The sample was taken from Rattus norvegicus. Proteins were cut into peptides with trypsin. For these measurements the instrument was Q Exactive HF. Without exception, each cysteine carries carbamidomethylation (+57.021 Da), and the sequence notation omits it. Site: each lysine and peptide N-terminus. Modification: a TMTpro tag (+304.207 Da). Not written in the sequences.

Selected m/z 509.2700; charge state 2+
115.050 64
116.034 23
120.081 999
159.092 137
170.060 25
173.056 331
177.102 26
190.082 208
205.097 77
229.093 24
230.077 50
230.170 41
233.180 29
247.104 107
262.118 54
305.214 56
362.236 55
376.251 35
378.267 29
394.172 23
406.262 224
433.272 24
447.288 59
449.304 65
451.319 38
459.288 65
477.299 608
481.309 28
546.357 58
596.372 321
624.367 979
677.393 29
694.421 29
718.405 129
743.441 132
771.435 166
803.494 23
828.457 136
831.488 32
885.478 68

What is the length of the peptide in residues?
Its length is 7 residues.

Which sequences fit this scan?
{"TAFFGGN": "confident"}

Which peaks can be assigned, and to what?
190.08	y2
247.10	y3
394.17	y4
406.26	b1
477.30	b2
624.37	b3
771.44	b4
828.46	b5
885.48	b6
115.05	y1-H2O
116.03	y1-NH3
173.06	y2-NH3
229.09	y3-H2O
230.08	y3-NH3
459.29	b2-H2O
378.27	a1
449.30	a2
596.37	a3
743.44	a4
177.10	int FG-CO
205.10	int FG
262.12	int FGG
120.08	immonium F
305.21	tag ion